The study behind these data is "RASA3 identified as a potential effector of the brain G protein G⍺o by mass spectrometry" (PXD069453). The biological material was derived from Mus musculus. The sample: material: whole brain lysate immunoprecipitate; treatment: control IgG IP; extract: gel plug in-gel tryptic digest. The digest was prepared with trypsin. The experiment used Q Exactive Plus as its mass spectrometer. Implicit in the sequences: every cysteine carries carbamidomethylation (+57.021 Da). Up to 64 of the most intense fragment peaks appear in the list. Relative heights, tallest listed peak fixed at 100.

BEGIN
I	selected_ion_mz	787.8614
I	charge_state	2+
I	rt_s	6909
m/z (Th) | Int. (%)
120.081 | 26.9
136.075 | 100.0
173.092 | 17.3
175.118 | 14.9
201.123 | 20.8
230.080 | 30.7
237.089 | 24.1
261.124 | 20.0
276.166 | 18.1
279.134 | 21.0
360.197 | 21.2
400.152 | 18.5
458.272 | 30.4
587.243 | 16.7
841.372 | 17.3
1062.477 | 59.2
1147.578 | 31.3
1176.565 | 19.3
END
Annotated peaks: 237.089 y2+ | 400.152 y3+ | 587.243 b5+ | 1062.477 b9+ | 173.092 y2-CH4SO+ | 120.081 imm(F) | 136.075 imm(Y)
ID: RDEADINTFIYM(+15.99)A (prob. 90%)
Monoisotopic mass: 1573.7083 Da; Error: -0.0 ppm; Intensity explained: 52%; Cleavages seen: 4 of 12; Protein's organism: Mus musculus; Neutral mass: 1573.708 Da; Order not fixed by the main ion series: R1-D5, I6-F9, M12-A13